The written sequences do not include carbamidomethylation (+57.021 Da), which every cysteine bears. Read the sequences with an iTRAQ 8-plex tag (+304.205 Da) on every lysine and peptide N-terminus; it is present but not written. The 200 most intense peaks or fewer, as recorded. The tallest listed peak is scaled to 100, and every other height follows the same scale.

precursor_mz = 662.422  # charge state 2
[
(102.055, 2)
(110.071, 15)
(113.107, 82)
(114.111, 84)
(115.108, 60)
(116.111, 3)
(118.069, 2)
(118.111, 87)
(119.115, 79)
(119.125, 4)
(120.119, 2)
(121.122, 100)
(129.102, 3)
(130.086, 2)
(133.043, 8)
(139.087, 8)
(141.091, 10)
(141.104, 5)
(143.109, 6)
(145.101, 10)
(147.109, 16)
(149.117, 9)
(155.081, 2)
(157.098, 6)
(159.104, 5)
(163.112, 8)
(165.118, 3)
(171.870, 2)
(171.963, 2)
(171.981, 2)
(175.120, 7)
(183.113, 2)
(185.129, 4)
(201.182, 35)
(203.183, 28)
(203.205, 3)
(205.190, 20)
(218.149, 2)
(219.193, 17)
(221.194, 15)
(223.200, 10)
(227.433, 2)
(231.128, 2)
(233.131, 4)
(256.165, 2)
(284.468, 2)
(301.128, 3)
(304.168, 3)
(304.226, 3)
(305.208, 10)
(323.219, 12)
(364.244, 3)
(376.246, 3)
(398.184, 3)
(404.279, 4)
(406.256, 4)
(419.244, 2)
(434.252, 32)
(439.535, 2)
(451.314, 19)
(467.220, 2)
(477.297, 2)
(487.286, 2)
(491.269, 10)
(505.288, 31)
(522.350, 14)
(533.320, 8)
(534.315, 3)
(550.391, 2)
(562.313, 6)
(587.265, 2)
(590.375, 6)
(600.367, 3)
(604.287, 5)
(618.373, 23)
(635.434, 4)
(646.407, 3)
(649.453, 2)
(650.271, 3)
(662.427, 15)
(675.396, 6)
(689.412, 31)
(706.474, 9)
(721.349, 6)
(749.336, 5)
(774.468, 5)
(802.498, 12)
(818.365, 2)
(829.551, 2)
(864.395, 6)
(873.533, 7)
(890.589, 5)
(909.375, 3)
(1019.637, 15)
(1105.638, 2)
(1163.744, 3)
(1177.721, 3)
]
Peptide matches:
1. EAIAIAK - 0.95
Modified residues: only the fixed ones | Chemical formula: C46[13C]14H106N14[15N]2O16 | Matched intensity: 62% | Bonds covered: 6 of 6 | Measured neutral mass: 1322.829 Da | Order taken from the database: none
Marked peaks:
mz,ion
121.122,reporter ion
118.111,reporter ion
114.111,reporter ion
113.107,reporter ion
119.115,reporter ion
115.108,reporter ion
434.252,b1
689.412,b4
505.288,b2
618.373,b3
451.314,y1
522.350,y2
802.498,b5
305.208,intact tag
706.474,y4
873.533,b6
590.375,a3
890.589,y6
635.434,y3
406.256,a1
116.111,reporter ion
600.367,b3-18
256.165,int(AIA)
120.119,reporter ion
477.297,a2
487.286,b2-18
102.055,E immonium

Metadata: The sample originates from Capra hircus. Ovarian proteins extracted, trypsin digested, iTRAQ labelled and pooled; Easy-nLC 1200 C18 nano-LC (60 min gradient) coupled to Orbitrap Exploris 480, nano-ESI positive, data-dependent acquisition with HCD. Sample details: strain: Anhui white goat; material: ovary; itraq mix: prepubertal and pubertal ovaries. Protein digestion was performed with trypsin.